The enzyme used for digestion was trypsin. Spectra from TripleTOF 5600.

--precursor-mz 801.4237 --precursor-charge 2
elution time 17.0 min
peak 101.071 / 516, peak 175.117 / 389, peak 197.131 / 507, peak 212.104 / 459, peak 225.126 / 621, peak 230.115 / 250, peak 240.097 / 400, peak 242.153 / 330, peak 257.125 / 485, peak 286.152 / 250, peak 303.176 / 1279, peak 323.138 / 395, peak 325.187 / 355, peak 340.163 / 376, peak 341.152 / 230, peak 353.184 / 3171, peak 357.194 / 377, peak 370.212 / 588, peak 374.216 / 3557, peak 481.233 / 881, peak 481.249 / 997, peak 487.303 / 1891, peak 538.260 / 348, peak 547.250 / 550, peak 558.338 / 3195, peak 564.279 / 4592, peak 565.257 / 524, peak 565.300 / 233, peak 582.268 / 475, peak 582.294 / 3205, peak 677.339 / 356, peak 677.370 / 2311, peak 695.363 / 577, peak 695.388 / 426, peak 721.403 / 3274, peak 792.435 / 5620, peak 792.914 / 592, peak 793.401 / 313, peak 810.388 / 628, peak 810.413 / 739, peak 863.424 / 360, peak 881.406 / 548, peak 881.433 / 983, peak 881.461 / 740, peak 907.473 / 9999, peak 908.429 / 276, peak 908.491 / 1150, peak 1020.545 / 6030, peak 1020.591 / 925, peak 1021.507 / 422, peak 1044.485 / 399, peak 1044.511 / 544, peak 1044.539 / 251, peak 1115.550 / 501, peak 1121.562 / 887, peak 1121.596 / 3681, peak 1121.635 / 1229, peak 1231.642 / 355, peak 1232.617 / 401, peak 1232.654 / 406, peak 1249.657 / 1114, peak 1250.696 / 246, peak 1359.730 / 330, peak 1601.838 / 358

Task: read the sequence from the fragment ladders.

Precursor m/z = 801.4237, charge = 2+, neutral mass = 1600.833 Da.

Here is the y series, read from the C-terminus and starting from water plus a proton (19.018):
y1 175.117: +156.099 = R
y2 303.176: +128.059 = Q
y3 374.216: +71.040 = A
y4 487.303: +113.087 = L/I
y5 558.338: +71.035 = A
y6 721.403: +163.065 = Y
y7 792.435: +71.032 = A
y8 907.473: +115.038 = D
y9 1020.545: +113.072 = L/I
y10 1121.596: +101.051 = T
y11 1249.657: +128.061 = Q
Between the last y ion and the whole peptide (MH+): 352.18 = residues not identified by this step

b fragments, read from the N-terminus, starting with one proton (1.007):
b? 225.126: +224.119 = residues not identified by this step
b? 353.184: +128.058 = Q
b? 481.233: +128.049 = Q
b? 582.294: +101.061 = T
b? 695.363: +113.069 = L/I
b? 810.388: +115.025 = D
b? 881.433: +71.045 = A
b? 1044.511: +163.078 = Y
b? 1115.550: +71.039 = A

Partial sequence: (224.119 Da)QQTLDAYALAQR. L = Leu or Ile.

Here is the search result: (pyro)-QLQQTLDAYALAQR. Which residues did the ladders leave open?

The gap of 224.119 is (pyro)-QL, calculated 224.116.
Its calculated mass is 1600.821 Da, and the precursor gives 1600.833.

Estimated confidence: secure, 99%
Ion assignments: 101.071: immonium Q, 175.117: y1, 197.131: a2, 212.104: QT-H2O internal, 225.126: b2, 230.115: QT internal, 242.153: LQ internal, 257.125: QQ internal, 286.152: y2-NH3, 303.176: y2, 325.187: a3, 353.184: b3, 357.194: y3-NH3, 370.212: LQQ internal, 374.216: y3, 481.233: b4, 487.303: y4, 558.338: y5, 564.279: b5-H2O, 565.257: b5-NH3, 582.294: b5, 677.370: b6-H2O, 695.363: b6, 721.403: y6, 792.435: y7, 792.914: precursor-NH3²⁺, 810.388: b7, 863.424: b8-H2O, 881.433: b8, 907.473: y8, 1020.545: y9, 1044.511: b9, 1115.550: b10, 1121.596: y10, 1231.642: y11-H2O, 1232.617: y11-NH3, 1232.654: y11-H2O M+1, 1249.657: y11, 1601.838: precursor